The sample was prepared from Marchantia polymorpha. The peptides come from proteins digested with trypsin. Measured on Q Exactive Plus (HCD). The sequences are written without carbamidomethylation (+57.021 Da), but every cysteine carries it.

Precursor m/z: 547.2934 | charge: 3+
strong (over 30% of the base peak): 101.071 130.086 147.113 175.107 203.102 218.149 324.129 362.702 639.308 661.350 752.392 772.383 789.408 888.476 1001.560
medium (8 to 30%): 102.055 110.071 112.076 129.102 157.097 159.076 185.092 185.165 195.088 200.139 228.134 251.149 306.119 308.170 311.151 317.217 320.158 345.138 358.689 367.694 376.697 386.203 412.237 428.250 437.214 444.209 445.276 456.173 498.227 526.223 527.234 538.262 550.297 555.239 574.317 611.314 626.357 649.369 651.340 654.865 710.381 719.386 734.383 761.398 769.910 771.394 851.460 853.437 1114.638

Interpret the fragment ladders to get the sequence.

For precursor m/z 547.2934 and charge 3+: neutral mass 1638.858 Da.

y series from the C-terminal end, starting value H2O + H+ (19.018):
y1 147.113: +128.095 = K
y2 218.149: +71.036 = A
y3 317.217: +99.068 = V
y4 445.276: +128.059 = Q
y5 574.317: +129.041 = E
y6 661.350: +87.033 = S
y7 789.408: +128.058 = Q
y8 888.476: +99.068 = V
y9 1001.560: +113.084 = L/I
y10 1114.638: +113.078 = L/I
MH+ exceeds the last y ion by 525.23, corresponding to an unread stretch

Starting from a proton (1.007), the b series reads from the N-terminus:
b2 203.102: +202.095 = tentatively A + M, or T + T, order unknown
b? 526.223: +323.121 = tentatively H + W, order unknown
b? 639.308: +113.085 = L/I
b? 752.392: +113.084 = L/I
b? 851.460: +99.068 = V

What the steps support is [202.095 Da][323.121 Da]LLVQSEQVAK; they leave the rest open. Read L as L or I.

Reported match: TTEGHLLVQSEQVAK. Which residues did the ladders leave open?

202.095 Da is TT, whose residues add up to 202.095.
323.121 Da is EGH, whose residues add up to 323.123.
The whole peptide comes to 1638.858 Da, against 1638.858 measured.

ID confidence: almost certain, 99%
Identified fragments:
  147.113 y(1)
  218.149 y(2)
  317.217 y(3)
  445.276 y(4)
  574.317 y(5)
  661.350 y(6)
  789.408 y(7)
  888.476 y(8)
  1001.560 y(9)
  1114.638 y(10)
  626.357 y(11)++
  654.865 y(12)++
  719.386 y(13)++
  769.910 y(14)++
  203.102 b(2)
  526.223 b(5)
  639.308 b(6)
  320.158 b(6)++
  752.392 b(7)
  376.697 b(7)++
  851.460 b(8)
  129.102 y(1)-H2O
  130.086 y(1)-NH3
  200.139 y(2)-H2O
  428.250 y(4)-NH3
  771.394 y(7)-H2O
  772.383 y(7)-NH3
  386.203 y(7)-H2O++
  710.381 y(13)-H2O++
  761.398 y(14)-NH3++
  185.092 b(2)-H2O
  311.151 b(6)-H2O++
  734.383 b(7)-H2O
  367.694 b(7)-H2O++
  175.107 a(2)
  498.227 a(5)
  611.314 a(6)
  195.088 int. GH
  228.134 int. VQ
  251.149 int. HL
  306.119 int. EGH-H2O
  308.170 int. GHL
  324.129 int. EGH
  345.138 int. QSE
  437.214 int. EGHL
  444.209 int. VQSE
  101.071 imm(Q)
  102.055 imm(E)
  110.071 imm(H)